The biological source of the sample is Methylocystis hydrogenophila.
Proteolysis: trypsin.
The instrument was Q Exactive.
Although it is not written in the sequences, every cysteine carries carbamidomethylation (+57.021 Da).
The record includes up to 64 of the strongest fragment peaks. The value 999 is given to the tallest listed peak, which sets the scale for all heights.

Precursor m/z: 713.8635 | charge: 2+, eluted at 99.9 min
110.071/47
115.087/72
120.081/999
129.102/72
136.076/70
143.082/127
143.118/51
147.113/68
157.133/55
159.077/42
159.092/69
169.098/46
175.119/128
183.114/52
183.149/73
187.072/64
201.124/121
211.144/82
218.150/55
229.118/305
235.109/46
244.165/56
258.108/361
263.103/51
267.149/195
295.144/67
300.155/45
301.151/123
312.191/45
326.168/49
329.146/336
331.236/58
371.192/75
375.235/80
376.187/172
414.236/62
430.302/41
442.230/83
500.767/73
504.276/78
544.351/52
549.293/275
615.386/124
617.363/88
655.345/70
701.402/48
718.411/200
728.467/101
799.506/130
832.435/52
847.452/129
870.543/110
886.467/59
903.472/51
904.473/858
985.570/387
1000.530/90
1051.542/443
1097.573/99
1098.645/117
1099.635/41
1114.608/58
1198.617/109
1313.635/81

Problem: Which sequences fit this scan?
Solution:
#1 LDFFGETLESIR - 99%

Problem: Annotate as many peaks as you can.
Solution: 120.081 is immonium F, 159.077 is int GE-CO, 175.119 is y1, 187.072 is int GE, 201.124 is a2, 229.118 is b2, 235.109 is int DF-CO, 263.103 is int DF, 267.149 is int FF-CO, 295.144 is int FF, 375.235 is y3, 376.187 is b3, 504.276 is y4, 617.363 is y5, 718.411 is y6, 847.452 is y7, 886.467 is y8-H2O, 904.473 is y8, 1051.542 is y9, 1198.617 is y10, 1313.635 is y11
Probable second peptide in the scan: AADAIDAAIANVLAK, charge 2, m/z 713.90; its peaks: 143.082 is b2, 147.113 is y1, 218.150 is y2, 258.108 is b3, 329.146 is b4, 331.236 is y3, 430.302 is y4, 442.230 is b5, 615.386 is y6, 728.467 is y7, 799.506 is y8, 870.543 is y9, 985.570 is y10, 1098.645 is y11